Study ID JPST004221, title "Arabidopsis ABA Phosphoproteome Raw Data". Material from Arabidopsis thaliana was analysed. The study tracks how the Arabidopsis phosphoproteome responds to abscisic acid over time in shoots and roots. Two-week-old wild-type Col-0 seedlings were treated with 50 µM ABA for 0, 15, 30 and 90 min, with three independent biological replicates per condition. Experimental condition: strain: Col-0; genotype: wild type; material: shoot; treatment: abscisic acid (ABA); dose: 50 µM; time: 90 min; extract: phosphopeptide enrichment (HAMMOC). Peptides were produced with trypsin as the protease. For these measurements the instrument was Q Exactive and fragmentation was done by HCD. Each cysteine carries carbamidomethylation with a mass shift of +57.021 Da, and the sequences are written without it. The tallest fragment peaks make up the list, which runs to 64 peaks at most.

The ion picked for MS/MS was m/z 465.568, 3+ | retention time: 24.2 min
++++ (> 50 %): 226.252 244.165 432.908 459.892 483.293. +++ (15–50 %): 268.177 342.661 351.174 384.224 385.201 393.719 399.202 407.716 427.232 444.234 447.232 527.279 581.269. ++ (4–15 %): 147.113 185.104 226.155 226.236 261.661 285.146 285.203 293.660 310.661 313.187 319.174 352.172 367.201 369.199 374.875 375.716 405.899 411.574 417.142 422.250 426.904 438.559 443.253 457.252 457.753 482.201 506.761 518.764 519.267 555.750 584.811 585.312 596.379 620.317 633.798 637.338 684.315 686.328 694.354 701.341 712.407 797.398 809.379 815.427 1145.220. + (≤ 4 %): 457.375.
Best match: KRPGM[Oxidation]DIVAS[Phospho]PK
P(correct): 0.99
Competing matches: none in contention
Mods: oxidation on M5 and phosphorylation on S10 | Cleavages seen: 8 of 11
Labelled peaks:
147.11	y1
226.16	y2-H2O
244.17	y2
268.18	b2-NH3
285.15	b5-NH3++
285.20	b2
293.66	b5++
313.19	y3-H3PO4
342.66	b6-NH3++
351.17	b6++
384.22	y4-H3PO4
399.20	b7-NH3++
407.72	b7++
417.14	int(PGM[Oxidation]D)
422.25	b4-NH3
432.91	parent-H3PO4+++
444.23	parent-CH4SO+++
457.25	b8++
459.89	parent-NH3+++
482.20	y4
483.29	y5-H3PO4
506.76	y10-H3PO4++
527.28	b10-H3PO4++
555.75	y10++
581.27	y5
584.81	y11-H3PO4++
585.31	y11-H3PO4++ isotope
596.38	y6-H3PO4
633.80	y11++
637.34	b6-CH4SO
684.32	b6-NH3
694.35	y6
701.34	b6
797.40	b7-NH3
809.38	y7